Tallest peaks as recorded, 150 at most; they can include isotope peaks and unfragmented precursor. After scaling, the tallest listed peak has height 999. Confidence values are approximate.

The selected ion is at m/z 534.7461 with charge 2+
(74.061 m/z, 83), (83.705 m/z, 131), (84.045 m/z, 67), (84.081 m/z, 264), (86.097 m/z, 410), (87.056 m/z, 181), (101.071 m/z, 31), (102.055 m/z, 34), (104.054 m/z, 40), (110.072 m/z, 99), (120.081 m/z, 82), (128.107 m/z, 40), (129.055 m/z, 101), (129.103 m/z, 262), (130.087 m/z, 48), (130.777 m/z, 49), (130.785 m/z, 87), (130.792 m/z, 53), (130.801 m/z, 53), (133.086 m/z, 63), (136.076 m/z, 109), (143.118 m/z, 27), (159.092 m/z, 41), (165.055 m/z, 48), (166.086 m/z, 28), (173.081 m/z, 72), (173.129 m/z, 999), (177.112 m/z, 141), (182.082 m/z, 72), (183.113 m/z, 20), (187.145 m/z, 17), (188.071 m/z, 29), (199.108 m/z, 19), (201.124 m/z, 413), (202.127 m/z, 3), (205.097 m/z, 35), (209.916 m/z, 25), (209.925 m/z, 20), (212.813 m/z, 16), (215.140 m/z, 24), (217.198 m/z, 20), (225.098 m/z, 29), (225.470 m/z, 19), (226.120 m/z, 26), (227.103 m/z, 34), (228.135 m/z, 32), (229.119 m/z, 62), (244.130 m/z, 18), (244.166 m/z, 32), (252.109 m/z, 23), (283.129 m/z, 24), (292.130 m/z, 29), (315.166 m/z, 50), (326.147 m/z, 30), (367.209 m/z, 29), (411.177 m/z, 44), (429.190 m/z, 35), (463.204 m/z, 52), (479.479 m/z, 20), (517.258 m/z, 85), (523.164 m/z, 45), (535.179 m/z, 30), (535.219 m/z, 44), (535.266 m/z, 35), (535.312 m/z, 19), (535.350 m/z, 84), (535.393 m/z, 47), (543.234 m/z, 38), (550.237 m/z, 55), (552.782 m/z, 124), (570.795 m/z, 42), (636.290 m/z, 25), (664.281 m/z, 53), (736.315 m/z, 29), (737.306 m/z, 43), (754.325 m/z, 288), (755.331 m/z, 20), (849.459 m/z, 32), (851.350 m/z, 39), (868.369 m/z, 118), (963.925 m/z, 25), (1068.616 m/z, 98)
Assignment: SINPNNHSW
Probability correct: 99%
PTMs: none; Molecular formula: C46H65N15O15; Mass error: -0.8 ppm; Matched intensity: 50%; Bond coverage: 6 of 8; From protein: Integrator complex subunit 8 (INTS8, Q75QN2); Position in protein: 827-835; Species: Homo sapiens; Precursor neutral mass: 1067.478 Da; Stretches of unproven order: S1-I2, P4-N5
Fragment assignments: a2 at 173.129 | b2 at 201.124 | immonium L/I at 86.097 | y6 at 754.325 | immonium N at 87.056 | y7 at 868.369 | immonium H at 110.072 | internal PNNHS at 550.237 | internal PNNH at 463.204 | b3 at 315.166 | y3-H2O at 411.177 | y6-NH3 at 737.306 | immonium W at 159.092 | y7-NH3 at 851.350 | y4 at 543.234 | y3 at 429.190 | y1 at 205.097 | internal IN at 228.135 | internal NPN at 326.147 | y6-H2O at 736.315 | internal HS at 225.098 | y2 at 292.130 | internal NH at 252.109 | y6 13C at 755.331 | b2-H2O at 183.113 | b2 13C at 202.127

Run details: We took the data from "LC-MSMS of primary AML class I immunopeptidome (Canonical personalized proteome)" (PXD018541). The sample is from Homo sapiens. The sample: material: leukemic blasts; clinical group: acute myeloid leukemia; extract: MHC class I peptides. The peptides went into the measurement without being digested by a protease. MS used: Q Exactive HF.